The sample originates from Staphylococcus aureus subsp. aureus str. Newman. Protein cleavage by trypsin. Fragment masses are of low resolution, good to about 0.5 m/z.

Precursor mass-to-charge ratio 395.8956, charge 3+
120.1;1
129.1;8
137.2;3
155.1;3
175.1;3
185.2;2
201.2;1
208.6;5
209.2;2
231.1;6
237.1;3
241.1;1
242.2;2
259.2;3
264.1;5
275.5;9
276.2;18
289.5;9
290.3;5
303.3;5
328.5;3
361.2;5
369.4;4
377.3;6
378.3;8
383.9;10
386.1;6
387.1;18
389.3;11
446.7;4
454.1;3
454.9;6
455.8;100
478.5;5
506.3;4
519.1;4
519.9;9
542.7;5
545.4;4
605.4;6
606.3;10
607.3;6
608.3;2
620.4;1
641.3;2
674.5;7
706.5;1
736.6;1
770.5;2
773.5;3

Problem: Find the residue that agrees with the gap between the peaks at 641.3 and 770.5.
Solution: The gap is 129.2, which matches glutamate (E), residue mass 129.0.

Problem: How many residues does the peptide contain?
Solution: It has 9 residues.

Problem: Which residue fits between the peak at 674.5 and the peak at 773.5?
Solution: Here the gap is 99.0, a match for valine (V) with its residue mass of 99.1.

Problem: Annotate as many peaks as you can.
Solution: 175.1 y1, 303.3 y2, 545.4 y4, 674.5 y5, 773.5 y6, 387.1 y6²⁺, 455.8 y7²⁺, 519.9 y8²⁺, 276.2 b2, 641.3 b5, 770.5 b6

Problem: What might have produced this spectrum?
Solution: FKHVEELKR, near certain, 99%

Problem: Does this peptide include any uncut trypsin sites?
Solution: 2 found, after K2 and K8.

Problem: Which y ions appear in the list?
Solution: y1, y2, y4, y5, y6, y7 and y8.